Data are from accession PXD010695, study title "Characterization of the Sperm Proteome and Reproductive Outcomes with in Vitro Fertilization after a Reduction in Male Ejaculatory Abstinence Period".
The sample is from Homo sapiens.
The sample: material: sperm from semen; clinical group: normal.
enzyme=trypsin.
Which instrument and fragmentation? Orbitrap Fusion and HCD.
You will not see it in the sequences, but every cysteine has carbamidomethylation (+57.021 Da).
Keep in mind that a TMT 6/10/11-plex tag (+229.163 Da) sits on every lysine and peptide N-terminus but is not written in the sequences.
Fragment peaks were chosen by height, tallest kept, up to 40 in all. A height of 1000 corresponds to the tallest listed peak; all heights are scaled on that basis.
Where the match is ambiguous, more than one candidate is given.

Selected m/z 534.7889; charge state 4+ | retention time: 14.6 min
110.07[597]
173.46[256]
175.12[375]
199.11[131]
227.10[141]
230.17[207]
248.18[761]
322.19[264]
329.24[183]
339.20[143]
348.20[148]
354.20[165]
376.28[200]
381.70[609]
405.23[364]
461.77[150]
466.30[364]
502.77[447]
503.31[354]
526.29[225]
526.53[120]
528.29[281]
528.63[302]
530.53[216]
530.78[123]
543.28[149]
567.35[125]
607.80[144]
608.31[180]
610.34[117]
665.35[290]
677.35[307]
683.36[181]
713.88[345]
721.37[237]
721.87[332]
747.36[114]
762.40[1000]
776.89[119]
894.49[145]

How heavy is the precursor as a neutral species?
2135.126 Da, where the mass equals 4 times (m/z − 1.00728).

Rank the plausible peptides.
VHTQNLEVSHPECK
Match confidence: 99%

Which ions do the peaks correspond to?
y4+ = 762.40, y4++ = 381.70, Imm-H = 110.07, b5++ = 405.23, b2+ = 466.30, y10++ isotope = 721.87, y3+ = 665.35, y10++ = 721.37, b7++ = 526.29, p-NH3++++ = 530.53, tag ion = 230.17, y1+ = 376.28, b1+ = 329.24, y8++ isotope = 608.31, b6++ = 461.77, y7++ = 543.28, b4++ = 348.20, y8++ = 607.80, b4-H2O++ = 339.20, int. PE = 227.10, int. PE-CO = 199.11, b3+ = 567.35, p-NH3++++ isotope = 530.78, y11-NH3++ = 776.89, b9-H2O++ = 610.34

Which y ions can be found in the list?
y1, y3, y4, y7, y8 and y10.

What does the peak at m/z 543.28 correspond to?
The peak at m/z 543.28 is y7++: the last 7 residues (VSHPECK), charge 2+.

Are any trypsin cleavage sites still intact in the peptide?
It has none.

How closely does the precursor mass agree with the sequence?
Compared with the calculated m/z (534.7873), the error amounts to +3.1 ppm.